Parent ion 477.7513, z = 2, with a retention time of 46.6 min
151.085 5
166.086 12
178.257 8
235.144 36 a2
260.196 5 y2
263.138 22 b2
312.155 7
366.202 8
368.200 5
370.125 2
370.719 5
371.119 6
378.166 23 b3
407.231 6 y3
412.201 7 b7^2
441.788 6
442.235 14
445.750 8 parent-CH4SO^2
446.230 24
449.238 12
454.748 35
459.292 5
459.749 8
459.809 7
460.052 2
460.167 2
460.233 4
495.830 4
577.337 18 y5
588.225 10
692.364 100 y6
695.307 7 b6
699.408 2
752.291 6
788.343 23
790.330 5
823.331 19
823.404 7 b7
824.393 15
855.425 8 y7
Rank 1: VYDVAM[Oxidation]KL
Match probability: 0.99
Alternative assignments: -
Formula: C43H71N9O13S
Calculated monoisotopic mass: 953.4892 Da
Bonds covered: 6 of 7

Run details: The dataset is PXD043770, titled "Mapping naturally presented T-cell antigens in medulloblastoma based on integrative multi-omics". Sample organism: Homo sapiens. Sample conditions: material: brain tumor tissue; clinical group: medulloblastoma; extract: HLA class I immunoprecipitation (W6/32). Sample preparation did not include digestion with a protease. Recorded with CID fragmentation (instrument: Orbitrap Fusion Lumos).